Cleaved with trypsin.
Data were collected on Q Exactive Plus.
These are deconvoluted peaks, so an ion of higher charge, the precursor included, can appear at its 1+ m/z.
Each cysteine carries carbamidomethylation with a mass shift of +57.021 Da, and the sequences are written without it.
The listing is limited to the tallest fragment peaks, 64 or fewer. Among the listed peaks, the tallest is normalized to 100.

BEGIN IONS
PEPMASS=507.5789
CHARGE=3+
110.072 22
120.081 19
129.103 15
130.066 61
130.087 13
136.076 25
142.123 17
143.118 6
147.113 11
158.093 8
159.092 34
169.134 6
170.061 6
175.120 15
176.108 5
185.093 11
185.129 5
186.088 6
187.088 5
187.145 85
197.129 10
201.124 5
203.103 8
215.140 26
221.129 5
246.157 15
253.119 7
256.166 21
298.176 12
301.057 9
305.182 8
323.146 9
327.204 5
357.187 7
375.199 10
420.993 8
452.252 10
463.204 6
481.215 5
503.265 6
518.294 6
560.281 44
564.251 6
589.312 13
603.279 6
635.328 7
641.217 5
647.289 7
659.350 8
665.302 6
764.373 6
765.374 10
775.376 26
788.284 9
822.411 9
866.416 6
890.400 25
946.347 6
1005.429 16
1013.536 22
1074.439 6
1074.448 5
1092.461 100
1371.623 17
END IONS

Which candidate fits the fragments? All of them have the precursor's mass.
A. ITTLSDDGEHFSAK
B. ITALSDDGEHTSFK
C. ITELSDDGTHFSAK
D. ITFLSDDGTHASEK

Best fit: A

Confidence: 99%
Ions assigned: {"immonium H": 110.07, "immonium F": 120.08, "y1-H2O": 129.10, "y1-NH3": 130.09, "y1": 147.11, "int TT-H2O": 185.09, "a2": 187.15, "b2-H2O": 197.13, "y2-NH3": 201.12, "int TT": 203.10, "b2": 215.14, "b3-H2O": 298.18, "y3": 305.18, "y4": 452.25, "y5": 589.31, "y11++": 603.28, "y7": 775.38, "y8": 890.40, "y9": 1005.43, "y10-H2O": 1074.45, "y10": 1092.46}